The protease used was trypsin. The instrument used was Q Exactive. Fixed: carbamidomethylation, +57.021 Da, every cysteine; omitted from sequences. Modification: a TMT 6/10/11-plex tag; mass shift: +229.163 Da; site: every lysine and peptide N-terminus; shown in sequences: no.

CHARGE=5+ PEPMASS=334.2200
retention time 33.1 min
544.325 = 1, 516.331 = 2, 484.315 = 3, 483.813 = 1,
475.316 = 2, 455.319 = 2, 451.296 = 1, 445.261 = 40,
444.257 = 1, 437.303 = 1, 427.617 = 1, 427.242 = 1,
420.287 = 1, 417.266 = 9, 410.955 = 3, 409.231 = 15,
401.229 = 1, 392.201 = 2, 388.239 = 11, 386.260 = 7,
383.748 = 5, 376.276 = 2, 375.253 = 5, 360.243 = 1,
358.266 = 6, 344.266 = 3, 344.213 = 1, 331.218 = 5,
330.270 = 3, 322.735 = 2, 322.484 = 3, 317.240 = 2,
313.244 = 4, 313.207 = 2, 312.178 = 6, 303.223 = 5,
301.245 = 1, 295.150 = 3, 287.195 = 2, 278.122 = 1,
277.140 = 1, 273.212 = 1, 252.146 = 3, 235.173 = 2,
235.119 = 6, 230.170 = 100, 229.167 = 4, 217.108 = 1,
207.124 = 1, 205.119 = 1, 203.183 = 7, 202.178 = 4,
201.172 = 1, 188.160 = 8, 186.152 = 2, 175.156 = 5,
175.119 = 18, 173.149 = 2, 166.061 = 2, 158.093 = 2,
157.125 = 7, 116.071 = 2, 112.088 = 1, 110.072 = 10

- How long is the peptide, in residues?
  Number of residues: 9.

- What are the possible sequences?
  TGGVKKPHR
Probability: 99%

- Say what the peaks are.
  * 110.07 = immonium H
* 112.09 = immonium R-NH3
* 158.09 = y1-NH3
* 175.12 = y1
* 205.12 = y3++
* 230.17 = cleaved tag
* 295.15 = y2-NH3
* 303.22 = a1
* 312.18 = y2
* 331.22 = b1
* 360.24 = a2
* 375.25 = y5+++
* 383.75 = y4++
* 388.24 = b2
* 392.20 = y3-NH3
* 409.23 = y3
* 417.27 = a3
* 420.29 = b6+++
* 445.26 = b3
* 451.30 = b5++
* 516.33 = a4
* 544.33 = b4

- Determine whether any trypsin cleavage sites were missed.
  Yes: after K5 (1 in all).

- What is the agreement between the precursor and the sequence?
  The calculated m/z comes out at 334.2195, for an error of +1.5 ppm.

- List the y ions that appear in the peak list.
  y1, y2, y3, y4 and y5.